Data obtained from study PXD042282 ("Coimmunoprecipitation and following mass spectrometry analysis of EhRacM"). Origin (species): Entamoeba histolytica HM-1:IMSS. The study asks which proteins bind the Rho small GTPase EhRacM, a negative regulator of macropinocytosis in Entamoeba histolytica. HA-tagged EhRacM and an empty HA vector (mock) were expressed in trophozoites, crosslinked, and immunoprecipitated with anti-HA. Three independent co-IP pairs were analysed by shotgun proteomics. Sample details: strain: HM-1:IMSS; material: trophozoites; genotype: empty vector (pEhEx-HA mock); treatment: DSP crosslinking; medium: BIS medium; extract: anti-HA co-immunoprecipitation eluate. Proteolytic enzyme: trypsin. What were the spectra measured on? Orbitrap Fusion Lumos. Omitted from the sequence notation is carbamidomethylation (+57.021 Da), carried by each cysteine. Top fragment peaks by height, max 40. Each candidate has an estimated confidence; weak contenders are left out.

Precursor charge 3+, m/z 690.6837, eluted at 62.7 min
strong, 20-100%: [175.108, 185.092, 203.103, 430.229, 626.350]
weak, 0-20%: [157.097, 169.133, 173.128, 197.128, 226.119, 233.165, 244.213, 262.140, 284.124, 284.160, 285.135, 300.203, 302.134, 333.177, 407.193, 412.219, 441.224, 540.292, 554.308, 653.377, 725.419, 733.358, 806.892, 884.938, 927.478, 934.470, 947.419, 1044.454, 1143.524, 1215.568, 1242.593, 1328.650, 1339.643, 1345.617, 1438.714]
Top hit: TTVGVFHICQSDVPVPADK
Posterior probability: 99%
Mods: only the fixed ones; Formula: C91H144N24O29S; Theoretical neutral mass: 2069.0252 Da; Mass error: +2.0 ppm; Bond coverage: 12 of 18; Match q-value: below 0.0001; Measured neutral mass: 2069.029 Da; Order taken from the database: G4-V5, C9-Q10, S11-D12, P14-V15, D18-K19
Peak annotations:
y2: 262.140
y3: 333.177
y4: 430.229
y6: 626.350
y7: 725.419
y9: 927.478
y11: 1215.568
y12: 1328.650
y13^2+: 733.358
y14^2+: 806.892
y16^2+: 884.938
y17^2+: 934.470
b2: 203.103
b12: 1345.617
y4-H2O: 412.219
b2-H2O: 185.092
b3-H2O: 284.160
a2: 175.108
VG internal: 157.097
VP-CO internal: 169.133
VP internal: 197.128
PAD internal: 284.124
FH internal: 285.135
SDV internal: 302.134
GVFH internal: 441.224